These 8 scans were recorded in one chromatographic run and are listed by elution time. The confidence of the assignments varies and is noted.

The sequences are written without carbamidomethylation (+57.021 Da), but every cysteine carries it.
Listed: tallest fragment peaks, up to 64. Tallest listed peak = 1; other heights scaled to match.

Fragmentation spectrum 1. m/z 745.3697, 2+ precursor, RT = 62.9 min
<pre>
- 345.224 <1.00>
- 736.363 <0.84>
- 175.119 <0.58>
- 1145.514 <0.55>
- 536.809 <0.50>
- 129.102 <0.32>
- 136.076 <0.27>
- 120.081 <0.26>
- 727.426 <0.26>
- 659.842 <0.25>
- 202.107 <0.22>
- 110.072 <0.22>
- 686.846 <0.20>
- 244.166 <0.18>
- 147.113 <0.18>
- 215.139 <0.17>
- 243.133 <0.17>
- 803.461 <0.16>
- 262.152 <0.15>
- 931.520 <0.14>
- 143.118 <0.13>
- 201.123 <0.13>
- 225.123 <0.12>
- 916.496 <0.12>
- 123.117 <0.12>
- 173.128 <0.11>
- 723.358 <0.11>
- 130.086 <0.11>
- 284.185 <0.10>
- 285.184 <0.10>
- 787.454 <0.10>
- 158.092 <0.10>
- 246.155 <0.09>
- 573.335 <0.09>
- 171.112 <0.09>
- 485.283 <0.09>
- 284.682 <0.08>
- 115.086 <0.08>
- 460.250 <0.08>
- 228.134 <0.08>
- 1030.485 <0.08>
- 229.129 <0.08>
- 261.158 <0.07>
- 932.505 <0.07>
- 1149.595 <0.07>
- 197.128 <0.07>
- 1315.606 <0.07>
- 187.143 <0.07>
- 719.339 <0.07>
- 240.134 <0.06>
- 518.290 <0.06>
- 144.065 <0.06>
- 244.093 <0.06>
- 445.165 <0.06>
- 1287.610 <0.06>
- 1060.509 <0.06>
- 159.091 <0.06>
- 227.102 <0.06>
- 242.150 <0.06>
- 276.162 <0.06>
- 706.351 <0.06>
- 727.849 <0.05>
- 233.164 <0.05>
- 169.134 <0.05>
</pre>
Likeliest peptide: [+26.0157]-EM[+15.9949]DRETLIDVAR
Certainty: 45%
Competing matches: none of these (confidence 55%)
Neutral mass: 1488.725 Da
Identified fragments:
| m/z | ion |
|---|---|
| 175.119 | y1 |
| 246.155 | y2 |
| 345.224 | y3 |
| 460.250 | y4 |
| 573.335 | y5 |
| 916.496 | y8 |
| 536.809 | y9(2+) |
| 1030.485 | b8 |
| 1145.514 | b9 |
| 1315.606 | b11 |
| 158.092 | y1-17 |
| 229.129 | y2-17 |
| 736.363 | p-18(2+) |
| 143.118 | internal VA-28 |
| 171.112 | internal VA |
| 187.143 | internal TL-28 |
| 197.128 | internal TL-18 |
| 215.139 | internal TL |

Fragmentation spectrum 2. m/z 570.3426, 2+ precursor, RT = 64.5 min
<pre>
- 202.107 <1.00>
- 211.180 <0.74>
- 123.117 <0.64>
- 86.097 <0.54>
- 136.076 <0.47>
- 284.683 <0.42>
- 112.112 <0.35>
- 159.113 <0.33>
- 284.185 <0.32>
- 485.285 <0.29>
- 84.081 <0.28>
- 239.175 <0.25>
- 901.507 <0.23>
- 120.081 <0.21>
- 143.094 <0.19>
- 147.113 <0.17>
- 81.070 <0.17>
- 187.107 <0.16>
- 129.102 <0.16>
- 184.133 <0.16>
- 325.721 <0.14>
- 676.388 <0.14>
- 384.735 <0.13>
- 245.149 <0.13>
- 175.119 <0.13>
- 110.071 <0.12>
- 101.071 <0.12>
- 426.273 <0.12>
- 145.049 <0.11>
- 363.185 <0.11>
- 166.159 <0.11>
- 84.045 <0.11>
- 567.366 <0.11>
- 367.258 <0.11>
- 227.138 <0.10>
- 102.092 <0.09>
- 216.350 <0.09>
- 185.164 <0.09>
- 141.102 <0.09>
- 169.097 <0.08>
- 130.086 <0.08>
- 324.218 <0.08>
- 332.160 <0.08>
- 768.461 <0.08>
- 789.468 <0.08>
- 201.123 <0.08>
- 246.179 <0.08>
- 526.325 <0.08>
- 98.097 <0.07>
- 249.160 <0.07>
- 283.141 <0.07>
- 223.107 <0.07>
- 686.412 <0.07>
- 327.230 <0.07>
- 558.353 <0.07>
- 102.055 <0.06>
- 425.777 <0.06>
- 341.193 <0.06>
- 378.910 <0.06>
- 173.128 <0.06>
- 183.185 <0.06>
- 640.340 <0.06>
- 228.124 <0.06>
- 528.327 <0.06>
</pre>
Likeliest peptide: [+26.0157]-VLSQQAAAVVK
Certainty: 60%
Competing matches: none of these (confidence 40%)
Neutral mass: 1138.671 Da
Identified fragments:
| m/z | ion |
|---|---|
| 147.113 | y1 |
| 246.179 | y2 |
| 558.353 | y6 |
| 686.412 | y7 |
| 901.507 | y9 |
| 239.175 | b2 |
| 129.102 | y1-18 |
| 130.086 | y1-17 |
| 98.097 | a1 |
| 211.180 | a2 |
| 84.045 | imm Q-17 |
| 84.081 | imm K-17 |
| 86.097 | imm L/I |
| 101.071 | imm Q |

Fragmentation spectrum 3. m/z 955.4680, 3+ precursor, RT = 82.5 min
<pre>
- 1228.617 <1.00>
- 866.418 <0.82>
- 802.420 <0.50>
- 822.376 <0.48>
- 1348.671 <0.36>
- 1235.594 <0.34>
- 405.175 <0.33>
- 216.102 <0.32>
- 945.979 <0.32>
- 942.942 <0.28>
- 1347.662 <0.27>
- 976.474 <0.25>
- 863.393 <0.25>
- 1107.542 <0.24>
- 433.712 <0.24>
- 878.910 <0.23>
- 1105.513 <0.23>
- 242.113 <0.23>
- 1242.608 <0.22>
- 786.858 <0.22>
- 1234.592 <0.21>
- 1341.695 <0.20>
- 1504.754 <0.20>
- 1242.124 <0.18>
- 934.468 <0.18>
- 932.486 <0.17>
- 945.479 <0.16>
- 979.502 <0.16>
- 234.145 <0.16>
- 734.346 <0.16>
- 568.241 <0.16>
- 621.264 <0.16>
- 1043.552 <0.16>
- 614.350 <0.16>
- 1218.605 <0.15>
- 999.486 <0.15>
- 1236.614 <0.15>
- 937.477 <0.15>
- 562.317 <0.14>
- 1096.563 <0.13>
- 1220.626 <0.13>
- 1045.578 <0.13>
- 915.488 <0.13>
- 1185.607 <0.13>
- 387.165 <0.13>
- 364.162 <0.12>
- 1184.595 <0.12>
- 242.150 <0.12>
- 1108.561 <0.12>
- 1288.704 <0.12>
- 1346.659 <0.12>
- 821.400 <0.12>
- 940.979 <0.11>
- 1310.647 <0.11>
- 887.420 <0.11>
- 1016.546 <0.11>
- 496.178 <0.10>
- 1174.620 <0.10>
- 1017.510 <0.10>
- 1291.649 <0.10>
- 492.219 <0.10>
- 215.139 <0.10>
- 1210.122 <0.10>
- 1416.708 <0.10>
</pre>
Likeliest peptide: DQHDTFFLRDPAEALQLPM[+15.9949]GYVQR selected as M+1
Certainty: 85%
Competing matches: none of these (confidence 15%)
Theoretical neutral mass: 2862.3759 Da | Intensity explained: 33% | Species: Mus musculus | Neutral mass: 2863.382 Da (M+1 peak)
Identified fragments:
| m/z | ion |
|---|---|
| 866.418 | y7 |
| 433.712 | y7(2+) |
| 979.502 | y8 |
| 1107.542 | y9 |
| 1220.626 | y10 |
| 1184.595 | y20(2+) |
| 1242.124 | y21(2+) |
| 1310.647 | y22(2+) |
| 496.178 | b4 |
| 786.858 | b13(2+) |
| 822.376 | b14(2+) |
| 878.910 | b15(2+) |
| 942.942 | b16(2+) |
| 999.486 | b17(2+) |
| 802.420 | y7-64 |
| 1210.122 | y21-64(2+) |
| 216.102 | a2 |

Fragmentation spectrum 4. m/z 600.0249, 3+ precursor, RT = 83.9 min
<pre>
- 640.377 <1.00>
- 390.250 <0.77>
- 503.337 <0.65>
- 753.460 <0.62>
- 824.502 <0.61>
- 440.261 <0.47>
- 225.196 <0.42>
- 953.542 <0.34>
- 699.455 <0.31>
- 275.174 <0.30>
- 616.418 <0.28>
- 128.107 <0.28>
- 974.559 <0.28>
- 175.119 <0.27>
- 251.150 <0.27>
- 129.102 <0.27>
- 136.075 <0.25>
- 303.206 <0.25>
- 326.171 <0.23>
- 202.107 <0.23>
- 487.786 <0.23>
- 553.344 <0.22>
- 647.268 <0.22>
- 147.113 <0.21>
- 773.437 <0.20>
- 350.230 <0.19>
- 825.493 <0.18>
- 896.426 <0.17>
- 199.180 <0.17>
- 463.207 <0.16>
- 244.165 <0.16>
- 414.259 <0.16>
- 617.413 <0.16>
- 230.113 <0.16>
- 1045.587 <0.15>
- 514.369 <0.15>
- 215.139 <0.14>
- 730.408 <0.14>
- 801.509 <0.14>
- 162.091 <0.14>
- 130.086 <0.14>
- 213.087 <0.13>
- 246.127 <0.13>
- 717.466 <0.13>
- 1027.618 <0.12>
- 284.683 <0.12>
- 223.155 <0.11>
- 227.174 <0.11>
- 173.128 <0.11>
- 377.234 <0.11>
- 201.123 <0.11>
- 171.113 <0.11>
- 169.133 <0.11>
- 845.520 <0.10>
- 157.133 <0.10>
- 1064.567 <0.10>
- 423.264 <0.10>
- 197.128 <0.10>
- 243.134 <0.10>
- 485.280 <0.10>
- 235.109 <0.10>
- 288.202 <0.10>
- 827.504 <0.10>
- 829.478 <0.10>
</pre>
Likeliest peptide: [+26.0157]-ILHLLTQEALSIHGVK
Certainty: 85%
Competing matches: none of these (confidence 15%)
Theoretical neutral mass: 1797.0513 Da | Intensity explained: 67% | Species: Mus musculus | Neutral mass: 1797.053 Da
Identified fragments:
| m/z | ion |
|---|---|
| 147.113 | y1 |
| 303.206 | y3 |
| 440.261 | y4 |
| 553.344 | y5 |
| 640.377 | y6 |
| 753.460 | y7 |
| 377.234 | y7(2+) |
| 824.502 | y8 |
| 953.542 | y9 |
| 773.437 | y14(2+) |
| 390.250 | b3 |
| 503.337 | b4 |
| 616.418 | b5 |
| 717.466 | b6 |
| 845.520 | b7 |
| 423.264 | b7(2+) |
| 974.559 | b8 |
| 487.786 | b8(2+) |
| 129.102 | y1-18 |
| 130.086 | y1-17 |
| 1064.567 | y10-17 |
| 699.455 | b6-18 |
| 350.230 | b6-18(2+) |
| 827.504 | b7-18 |
| 414.259 | b7-18(2+) |
| 225.196 | a2 |
| 173.128 | internal LS-28 |
| 197.128 | internal LT-18 |
| 199.180 | internal LL-28 |
| 201.123 | internal LS |
| 215.139 | internal LT |
| 223.155 | internal LH-28 |
| 227.174 | internal LL |
| 230.113 | internal TQ |
| 251.150 | internal LH |

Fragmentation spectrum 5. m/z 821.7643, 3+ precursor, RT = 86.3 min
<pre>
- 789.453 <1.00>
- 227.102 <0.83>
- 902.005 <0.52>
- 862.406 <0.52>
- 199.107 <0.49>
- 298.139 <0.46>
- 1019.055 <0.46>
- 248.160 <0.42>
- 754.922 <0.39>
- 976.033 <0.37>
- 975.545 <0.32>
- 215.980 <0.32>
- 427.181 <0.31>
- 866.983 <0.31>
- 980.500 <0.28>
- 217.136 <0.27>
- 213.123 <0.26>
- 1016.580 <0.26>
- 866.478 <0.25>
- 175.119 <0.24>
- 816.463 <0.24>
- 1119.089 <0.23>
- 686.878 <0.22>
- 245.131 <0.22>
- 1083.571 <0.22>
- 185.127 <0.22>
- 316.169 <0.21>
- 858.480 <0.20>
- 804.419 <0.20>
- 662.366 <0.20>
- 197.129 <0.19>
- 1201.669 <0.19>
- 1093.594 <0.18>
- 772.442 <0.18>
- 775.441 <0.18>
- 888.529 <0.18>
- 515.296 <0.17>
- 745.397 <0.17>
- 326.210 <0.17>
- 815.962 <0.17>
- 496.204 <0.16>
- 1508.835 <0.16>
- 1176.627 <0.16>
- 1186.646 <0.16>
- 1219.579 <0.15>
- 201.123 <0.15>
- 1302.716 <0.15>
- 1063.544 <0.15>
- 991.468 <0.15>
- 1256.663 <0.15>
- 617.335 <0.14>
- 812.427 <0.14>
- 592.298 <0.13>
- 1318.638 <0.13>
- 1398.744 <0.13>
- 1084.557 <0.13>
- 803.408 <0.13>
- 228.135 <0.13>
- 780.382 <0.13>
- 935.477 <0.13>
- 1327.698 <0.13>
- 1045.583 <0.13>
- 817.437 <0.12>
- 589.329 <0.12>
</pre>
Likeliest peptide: [+26.0157]-EAAESFATSPLSYRPVAIALDTK
Certainty: 40%
Competing matches: none of these (confidence 60%)
Neutral mass: 2462.271 Da
Identified fragments:
| m/z | ion |
|---|---|
| 248.160 | y2 |
| 772.442 | y14(2+) |
| 815.962 | y15(2+) |
| 866.478 | y16(2+) |
| 902.005 | y17(2+) |
| 975.545 | y18(2+) |
| 1019.055 | y19(2+) |
| 1083.571 | y20(2+) |
| 1119.089 | y21(2+) |
| 227.102 | b2 |
| 298.139 | b3 |
| 427.181 | b4 |
| 496.204 | b5-18 |
| 199.107 | a2 |
| 617.335 | internal PLSYR |
| 816.463 | y15(2+)+i |
| 866.983 | y16(2+)+i |

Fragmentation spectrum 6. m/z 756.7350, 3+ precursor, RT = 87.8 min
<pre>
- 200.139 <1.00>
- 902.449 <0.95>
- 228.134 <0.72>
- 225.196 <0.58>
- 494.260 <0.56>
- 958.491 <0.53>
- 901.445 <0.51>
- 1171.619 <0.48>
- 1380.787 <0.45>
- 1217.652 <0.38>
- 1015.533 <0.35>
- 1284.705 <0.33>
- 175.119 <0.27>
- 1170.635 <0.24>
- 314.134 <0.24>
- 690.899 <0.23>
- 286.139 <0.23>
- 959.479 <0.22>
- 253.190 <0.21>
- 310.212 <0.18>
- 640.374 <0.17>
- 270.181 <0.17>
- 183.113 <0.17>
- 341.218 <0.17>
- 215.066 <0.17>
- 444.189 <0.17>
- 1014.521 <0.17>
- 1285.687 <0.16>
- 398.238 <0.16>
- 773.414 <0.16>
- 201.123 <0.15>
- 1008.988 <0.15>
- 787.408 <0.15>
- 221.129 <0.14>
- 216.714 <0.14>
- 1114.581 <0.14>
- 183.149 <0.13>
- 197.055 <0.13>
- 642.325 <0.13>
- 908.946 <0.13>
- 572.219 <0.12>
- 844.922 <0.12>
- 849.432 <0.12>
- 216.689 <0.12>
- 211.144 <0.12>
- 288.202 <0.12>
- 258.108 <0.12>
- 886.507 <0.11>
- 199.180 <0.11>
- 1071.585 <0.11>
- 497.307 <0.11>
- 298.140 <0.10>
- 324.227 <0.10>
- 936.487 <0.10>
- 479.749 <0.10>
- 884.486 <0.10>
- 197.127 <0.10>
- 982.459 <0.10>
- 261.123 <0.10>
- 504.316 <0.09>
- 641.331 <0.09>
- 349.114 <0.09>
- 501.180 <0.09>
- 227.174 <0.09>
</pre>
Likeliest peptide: [+42.0106]-DGVINM[+15.9949]SIPIVLPVSADDKAR
Certainty: 30%
Competing matches: none of these (confidence 70%)
Neutral mass: 2267.183 Da
Identified fragments:
| m/z | ion |
|---|---|
| 175.119 | y1 |
| 958.491 | y9 |
| 479.749 | y9(2+) |
| 1071.585 | y10 |
| 1170.635 | y11 |
| 1380.787 | y13 |
| 690.899 | y13(2+) |
| 215.066 | b2 |
| 314.134 | b3 |
| 197.055 | b2-18 |
| 286.139 | a3 |

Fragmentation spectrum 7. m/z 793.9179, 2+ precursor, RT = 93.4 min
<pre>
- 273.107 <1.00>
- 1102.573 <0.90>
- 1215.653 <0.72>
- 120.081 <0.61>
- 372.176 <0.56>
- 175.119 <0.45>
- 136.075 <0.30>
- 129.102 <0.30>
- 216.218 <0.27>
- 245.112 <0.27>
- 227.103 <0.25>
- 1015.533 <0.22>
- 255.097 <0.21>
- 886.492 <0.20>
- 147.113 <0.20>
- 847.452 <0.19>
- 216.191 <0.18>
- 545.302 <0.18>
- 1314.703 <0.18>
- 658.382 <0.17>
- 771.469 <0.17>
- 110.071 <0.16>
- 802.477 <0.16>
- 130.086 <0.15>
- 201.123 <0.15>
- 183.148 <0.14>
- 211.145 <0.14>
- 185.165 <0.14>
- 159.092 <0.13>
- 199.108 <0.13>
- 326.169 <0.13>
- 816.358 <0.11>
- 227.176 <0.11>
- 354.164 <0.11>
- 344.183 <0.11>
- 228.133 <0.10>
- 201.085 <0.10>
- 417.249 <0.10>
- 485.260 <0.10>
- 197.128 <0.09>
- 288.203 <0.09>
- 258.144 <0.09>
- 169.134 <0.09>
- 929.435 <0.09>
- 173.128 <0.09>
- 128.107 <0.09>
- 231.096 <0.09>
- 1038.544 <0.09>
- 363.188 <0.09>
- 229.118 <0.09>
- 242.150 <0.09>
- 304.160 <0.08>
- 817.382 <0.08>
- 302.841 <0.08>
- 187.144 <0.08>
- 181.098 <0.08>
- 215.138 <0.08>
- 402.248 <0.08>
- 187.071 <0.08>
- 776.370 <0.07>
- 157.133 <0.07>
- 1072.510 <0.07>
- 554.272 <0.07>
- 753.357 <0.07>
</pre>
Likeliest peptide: [+42.0106]-TEVLSEDLLQIER
Certainty: 85%
Competing matches: none of these (confidence 15%)
Theoretical neutral mass: 1585.8199 Da | Intensity explained: 55% | Species: Mus musculus | Neutral mass: 1585.821 Da
Identified fragments:
| m/z | ion |
|---|---|
| 175.119 | y1 |
| 304.160 | y2 |
| 417.249 | y3 |
| 545.302 | y4 |
| 658.382 | y5 |
| 771.469 | y6 |
| 886.492 | y7 |
| 1015.533 | y8 |
| 1102.573 | y9 |
| 1215.653 | y10 |
| 1314.703 | y11 |
| 273.107 | b2 |
| 372.176 | b3 |
| 485.260 | b4 |
| 816.358 | b7 |
| 929.435 | b8 |
| 255.097 | b2-18 |
| 354.164 | b3-18 |
| 554.272 | b5-18 |
| 245.112 | a2 |
| 344.183 | a3 |
| 173.128 | internal LS-28 |
| 201.123 | internal LS |
| 227.176 | internal LL |
| 229.118 | internal EV |
| 242.150 | internal LQ |

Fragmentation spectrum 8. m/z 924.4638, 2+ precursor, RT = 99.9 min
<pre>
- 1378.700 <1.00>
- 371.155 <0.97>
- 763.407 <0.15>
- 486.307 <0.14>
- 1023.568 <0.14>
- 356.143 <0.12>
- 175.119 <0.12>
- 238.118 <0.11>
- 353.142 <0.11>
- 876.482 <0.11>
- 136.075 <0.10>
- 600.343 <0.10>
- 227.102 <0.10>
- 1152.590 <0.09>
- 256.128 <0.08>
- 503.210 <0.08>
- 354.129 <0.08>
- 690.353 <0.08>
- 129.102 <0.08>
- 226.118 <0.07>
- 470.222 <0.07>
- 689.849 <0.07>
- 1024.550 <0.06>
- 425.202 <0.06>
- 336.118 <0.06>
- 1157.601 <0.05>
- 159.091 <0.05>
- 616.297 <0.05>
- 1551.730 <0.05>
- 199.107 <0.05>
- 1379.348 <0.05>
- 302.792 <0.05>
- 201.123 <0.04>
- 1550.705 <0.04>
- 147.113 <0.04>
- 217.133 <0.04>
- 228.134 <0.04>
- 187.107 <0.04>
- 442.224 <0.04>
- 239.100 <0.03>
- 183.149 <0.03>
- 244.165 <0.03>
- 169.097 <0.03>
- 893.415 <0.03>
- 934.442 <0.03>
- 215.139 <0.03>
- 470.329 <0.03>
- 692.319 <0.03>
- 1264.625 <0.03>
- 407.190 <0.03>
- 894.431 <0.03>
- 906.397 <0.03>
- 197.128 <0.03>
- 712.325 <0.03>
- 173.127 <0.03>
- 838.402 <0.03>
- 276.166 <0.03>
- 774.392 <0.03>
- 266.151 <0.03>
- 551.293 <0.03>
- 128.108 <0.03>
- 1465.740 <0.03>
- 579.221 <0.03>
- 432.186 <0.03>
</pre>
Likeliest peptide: [+42.0106]-VNDVPEEFLYNPLTR
Certainty: 85%
Competing matches: none of these (confidence 15%)
Theoretical neutral mass: 1846.9101 Da | Intensity explained: 74% | Species: Mus musculus | Neutral mass: 1846.913 Da
Identified fragments:
| m/z | ion |
|---|---|
| 175.119 | y1 |
| 276.166 | y2 |
| 486.307 | y4 |
| 600.343 | y5 |
| 763.407 | y6 |
| 876.482 | y7 |
| 1023.568 | y8 |
| 1152.590 | y9 |
| 1378.700 | y11 |
| 689.849 | y11(2+) |
| 256.128 | b2 |
| 371.155 | b3 |
| 470.222 | b4 |
| 1264.625 | y10-17 |
| 238.118 | b2-18 |
| 239.100 | b2-17 |
| 353.142 | b3-18 |
| 354.129 | b3-17 |
| 228.134 | a2 |
| 197.128 | internal VP |
| 199.107 | internal PE-28 |
| 215.139 | internal LT |
| 227.102 | internal PE |
| 356.143 | internal PEE |
| 503.210 | internal PEEF |
| 616.297 | internal PEEFL |
| 136.075 | imm Y |
| 690.353 | y11(2+)+i |

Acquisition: The sample was obtained from Mus musculus. Experimental condition: strain: C57BL/6; material: jejunum enterocytes. The proteins underwent trypsin digestion. The technique used to fragment the peptides was HCD.